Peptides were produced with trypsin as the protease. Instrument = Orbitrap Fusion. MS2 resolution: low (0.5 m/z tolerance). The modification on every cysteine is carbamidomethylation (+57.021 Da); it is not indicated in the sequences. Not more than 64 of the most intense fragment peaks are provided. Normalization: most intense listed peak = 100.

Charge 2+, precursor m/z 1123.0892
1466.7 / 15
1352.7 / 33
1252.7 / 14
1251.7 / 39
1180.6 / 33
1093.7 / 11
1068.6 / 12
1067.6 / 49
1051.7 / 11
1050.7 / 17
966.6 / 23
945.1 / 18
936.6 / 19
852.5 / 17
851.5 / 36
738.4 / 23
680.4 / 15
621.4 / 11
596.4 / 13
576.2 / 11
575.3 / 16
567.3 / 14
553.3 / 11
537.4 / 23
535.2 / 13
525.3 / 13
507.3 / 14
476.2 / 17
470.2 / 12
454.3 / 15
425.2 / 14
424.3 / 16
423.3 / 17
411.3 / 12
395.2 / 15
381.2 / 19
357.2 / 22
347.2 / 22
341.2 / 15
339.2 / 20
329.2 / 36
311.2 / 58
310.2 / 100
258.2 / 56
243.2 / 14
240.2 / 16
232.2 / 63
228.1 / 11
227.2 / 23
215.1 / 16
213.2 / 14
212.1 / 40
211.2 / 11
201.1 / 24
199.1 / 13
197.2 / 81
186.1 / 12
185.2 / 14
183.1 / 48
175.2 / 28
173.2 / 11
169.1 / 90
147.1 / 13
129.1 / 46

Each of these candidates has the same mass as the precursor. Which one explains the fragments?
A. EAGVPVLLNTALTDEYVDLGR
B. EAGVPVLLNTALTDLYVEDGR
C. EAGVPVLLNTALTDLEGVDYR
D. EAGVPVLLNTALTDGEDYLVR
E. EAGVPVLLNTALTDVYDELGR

Option B. A count of matched b and y ions gives 15 for A, 19 for B, 15 for C, 14 for D and 15 for E.

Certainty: 0.99
Peak labels:
173.2,a(2)
175.2,y(1)
183.1,b(2)-H2O
201.1,b(2)
215.1,y(2)-NH3
232.2,y(2)
240.2,b(3)-H2O
258.2,b(3)
329.2,y(3)-H2O or a(4)
339.2,b(4)-H2O
347.2,y(3)
357.2,b(4)
454.3,b(5)
476.2,y(4)
525.3,a(6)
553.3,b(6)
575.3,y(5)
738.4,y(6)
851.5,y(7)
852.5,y(7) 13C
945.1,y(17)^2+
966.6,y(8)
1067.6,y(9)
1068.6,y(9) 13C
1180.6,y(10)
1251.7,y(11)
1252.7,y(11) 13C
1352.7,y(12)
1466.7,y(13)